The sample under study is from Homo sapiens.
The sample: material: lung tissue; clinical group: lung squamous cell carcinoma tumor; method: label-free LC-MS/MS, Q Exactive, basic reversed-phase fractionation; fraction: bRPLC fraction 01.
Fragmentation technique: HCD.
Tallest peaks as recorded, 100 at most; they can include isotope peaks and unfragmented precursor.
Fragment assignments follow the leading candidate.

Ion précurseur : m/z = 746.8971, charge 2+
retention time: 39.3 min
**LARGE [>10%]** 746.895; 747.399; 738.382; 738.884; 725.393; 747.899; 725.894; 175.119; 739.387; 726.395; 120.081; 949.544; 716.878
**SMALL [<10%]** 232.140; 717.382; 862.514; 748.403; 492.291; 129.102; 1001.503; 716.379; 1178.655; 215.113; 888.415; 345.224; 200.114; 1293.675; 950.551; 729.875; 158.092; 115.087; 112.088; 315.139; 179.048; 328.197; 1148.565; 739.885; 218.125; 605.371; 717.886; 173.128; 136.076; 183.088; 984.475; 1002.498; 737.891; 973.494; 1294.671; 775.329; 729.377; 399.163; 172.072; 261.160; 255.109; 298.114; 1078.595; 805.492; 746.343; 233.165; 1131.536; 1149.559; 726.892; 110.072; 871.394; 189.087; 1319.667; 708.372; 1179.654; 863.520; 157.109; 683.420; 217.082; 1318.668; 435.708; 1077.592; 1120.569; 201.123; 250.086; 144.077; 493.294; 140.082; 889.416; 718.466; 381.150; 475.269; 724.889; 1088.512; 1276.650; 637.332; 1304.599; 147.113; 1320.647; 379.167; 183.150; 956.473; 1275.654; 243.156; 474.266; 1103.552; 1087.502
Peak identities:
175.119 → y1
232.140 → y2
345.224 → y3
492.291 → y4
605.371 → y5
718.466 → y6
805.492 → y7
862.514 → y8
949.544 → y9
475.269 → y9++
1077.592 → y10
1178.655 → y11
1293.675 → y12
200.114 → b1
315.139 → b2
775.329 → b7
888.415 → b8
1001.503 → b9
1148.565 → b10
1318.668 → b12
157.109 → y1-H2O
158.092 → y1-NH3
215.113 → y2-NH3
328.197 → y3-NH3
1275.654 → y12-H2O
1276.650 → y12-NH3
298.114 → b2-NH3
399.163 → b3-NH3
379.167 → b7-H2O++
871.394 → b8-NH3
435.708 → b8-H2O++
984.475 → b9-NH3
1131.536 → b10-NH3
1120.569 → a10
737.891 → p-H2O++
738.382 → p-NH3++
746.895 → p++
173.128 → int. SL-CO
189.087 → int. DT-CO
201.123 → int. SL
217.082 → int. DT
233.165 → int. LF-CO
261.160 → int. LF
112.088 → imm. R-NH3
120.081 → imm. F
493.294 → y4 M+1
738.884 → p-NH3++ M+1
739.387 → p-NH3++ M+2
739.885 → p-NH3++ M+3
747.399 → p++ M+1
747.899 → p++ M+2
748.403 → p++ M+3
863.520 → y8 M+1
889.416 → b8 M+1
950.551 → y9 M+1
1002.498 → b9 M+1
1078.595 → y10 M+1
1149.559 → b10 M+1
1179.654 → y11 M+1
1294.671 → y12 M+1
1319.667 → b12 M+1
Proposed peptides:
  [Carbamyl]-RDTQSGSLLFIGR | secure
Molecular formula: C63H105N21O21 | Precursor mass error: +0.2 ppm | Intensity explained: 74% | Bonds covered: 12 of 12 | Protein: Serpin H1 (SERPINH1, P50454) | Residues: 393-405 | Stretches of unproven order: none